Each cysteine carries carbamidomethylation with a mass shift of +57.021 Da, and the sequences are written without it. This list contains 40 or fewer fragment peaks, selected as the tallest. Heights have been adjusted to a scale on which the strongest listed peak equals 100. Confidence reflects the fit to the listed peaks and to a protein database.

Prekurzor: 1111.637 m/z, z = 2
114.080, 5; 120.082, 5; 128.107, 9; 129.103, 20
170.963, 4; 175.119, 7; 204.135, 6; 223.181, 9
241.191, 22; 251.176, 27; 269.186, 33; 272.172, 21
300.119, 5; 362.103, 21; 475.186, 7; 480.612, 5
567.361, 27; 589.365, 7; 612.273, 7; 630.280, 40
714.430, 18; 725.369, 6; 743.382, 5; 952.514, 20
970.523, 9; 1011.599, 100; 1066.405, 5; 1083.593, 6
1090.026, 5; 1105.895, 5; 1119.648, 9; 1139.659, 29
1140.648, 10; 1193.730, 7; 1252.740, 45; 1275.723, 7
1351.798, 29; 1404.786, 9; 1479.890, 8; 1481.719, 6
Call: [+42.0106]-LLMDDLKVLQPTVFPVVPR
Est. probability: 85%
Elemental formula: C104H172N24O27S
Monoisotopic mass: 2221.2544 Da
Share of listed intensity explained: 76%
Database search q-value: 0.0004
Protein: Long-chain-fatty-acid--CoA ligase 1 (ACSL1, P33121)
Protein positions: 350-368
Observed mass: 2221.259 Da
Residues the ladder does not order: L1-L2, M3-D5, L6-K7, P11-V13, P15-V17
Peaks accounted for:
114.080, 5 [unknown]; 120.082, 5 [imm F]; 128.107, 9 [a1]; 129.103, 20 [unknown]
170.963, 4 [unknown]; 175.119, 7 [y1]; 204.135, 6 [unknown]; 223.181, 9 [unknown]
241.191, 22 [a2]; 251.176, 27 [b2-H2O]; 269.186, 33 [b2]; 272.172, 21 [y2]
300.119, 5 [unknown]; 362.103, 21 [int. MDD]; 475.186, 7 [int. LMDD]; 480.612, 5 [unknown]
567.361, 27 [y5]; 589.365, 7 [unknown]; 612.273, 7 [b5-H2O]; 630.280, 40 [b5]
714.430, 18 [y6]; 725.369, 6 [unknown]; 743.382, 5 [unknown]; 952.514, 20 [b8-H2O]
970.523, 9 [b8]; 1011.599, 100 [y9]; 1066.405, 5 [unknown]; 1083.593, 6 [unknown]
1090.026, 5 [unknown]; 1105.895, 5 [unknown]; 1119.648, 9 [unknown]; 1139.659, 29 [y10]
1140.648, 10 [unknown]; 1193.730, 7 [unknown]; 1252.740, 45 [y11]; 1275.723, 7 [unknown]
1351.798, 29 [y12]; 1404.786, 9 [unknown]; 1479.890, 8 [unknown]; 1481.719, 6 [unknown]

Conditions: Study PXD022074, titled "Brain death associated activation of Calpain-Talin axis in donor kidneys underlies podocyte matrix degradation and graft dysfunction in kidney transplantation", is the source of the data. The sample was sourced from Homo sapiens. The proteins were cleaved with trypsin. MS used: Q Exactive HF.